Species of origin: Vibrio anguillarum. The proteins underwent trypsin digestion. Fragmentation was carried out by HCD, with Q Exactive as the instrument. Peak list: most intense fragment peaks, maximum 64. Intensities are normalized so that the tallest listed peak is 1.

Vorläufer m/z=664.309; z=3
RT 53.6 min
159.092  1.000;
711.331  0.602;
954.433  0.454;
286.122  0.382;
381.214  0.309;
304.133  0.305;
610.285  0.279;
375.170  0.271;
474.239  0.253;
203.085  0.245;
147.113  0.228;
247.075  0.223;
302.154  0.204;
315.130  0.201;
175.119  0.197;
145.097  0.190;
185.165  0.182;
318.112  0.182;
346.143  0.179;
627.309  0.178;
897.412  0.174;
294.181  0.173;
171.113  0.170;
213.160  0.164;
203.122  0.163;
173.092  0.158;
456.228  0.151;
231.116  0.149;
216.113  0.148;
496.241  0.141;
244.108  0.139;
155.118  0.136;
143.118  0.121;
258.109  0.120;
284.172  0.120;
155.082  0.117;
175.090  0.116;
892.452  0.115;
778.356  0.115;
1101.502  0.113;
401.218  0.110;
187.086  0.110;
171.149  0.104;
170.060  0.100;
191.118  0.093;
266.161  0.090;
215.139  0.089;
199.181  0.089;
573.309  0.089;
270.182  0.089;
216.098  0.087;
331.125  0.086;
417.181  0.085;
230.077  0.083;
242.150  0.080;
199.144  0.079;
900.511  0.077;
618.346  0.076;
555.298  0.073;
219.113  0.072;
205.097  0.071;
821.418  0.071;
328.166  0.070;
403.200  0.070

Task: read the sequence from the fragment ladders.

Precursor (3+) at m/z 664.309: neutral mass 1989.905 Da.

y ladder, starting at 19.018 for water plus a proton, read from the C-terminus:
y1 147.113: +128.095 = K
y2 294.181: +147.068 = F
y3 381.214: +87.033 = S
y4 496.241: +115.027 = D
y5 610.285: +114.044 = N
y6 711.331: +101.046 = T
y7 897.412: +186.081 = W
y8 954.433: +57.021 = G
y9 1101.502: +147.069 = F
Step from the final y ion to the whole peptide (MH+): 889.41 = a gap (residues unknown)

We read the b series from the N-terminus, starting from a proton (1.007):
b2 173.092: +172.085 = a gap (could be A + T, in either order)
b3 304.133: +131.041 = M
b4 375.170: +71.037 = A
b5 474.239: +99.069 = V
b6 573.309: +99.070 = V

Joining the ladders at b 573.309 and y 1101.502: 317.11 = a gap (could be M + W, in either order)

From these steps alone: [gap 172.085]MAVV[gap 317.11]FGWTNDSFK.

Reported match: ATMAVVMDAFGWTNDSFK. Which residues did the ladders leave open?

AT accounts for the 172.085 gap (calc. 172.085).
MDA accounts for the 317.11 gap (calc. 317.105).
Peptide mass: 1989.896 Da (calculated).

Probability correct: 0.99
Peak assignments: 143.12 (internal AV-CO), 145.10 (a2), 147.11 (y1), 155.08 (b2-H2O), 159.09 (immonium W), 171.11 (internal AV), 171.15 (internal VV-CO), 173.09 (b2), 175.09 (internal MA-CO), 191.12 (internal AF-CO), 199.14 (internal VV), 203.09 (internal MA), 203.12 (internal VM-CO), 205.10 (internal FG), 216.10 (internal TN), 216.11 (internal GW-CO), 219.11 (internal AF), 230.08 (internal ND), 231.12 (internal VM), 244.11 (internal GW), 247.08 (internal MD), 270.18 (internal AVV), 286.12 (b3-H2O), 294.18 (y2), 302.15 (internal MAV), 304.13 (b3), 318.11 (internal MDA), 331.13 (internal TND), 346.14 (internal VMD), 375.17 (b4), 381.21 (y3), 403.20 (internal TMAV), 417.18 (internal VMDA), 456.23 (b5-H2O), 474.24 (b5), 496.24 (y4), 555.30 (b6-H2O), 573.31 (b6), 610.29 (y5), 711.33 (y6), 897.41 (y7), 954.43 (y8), 1101.50 (y9)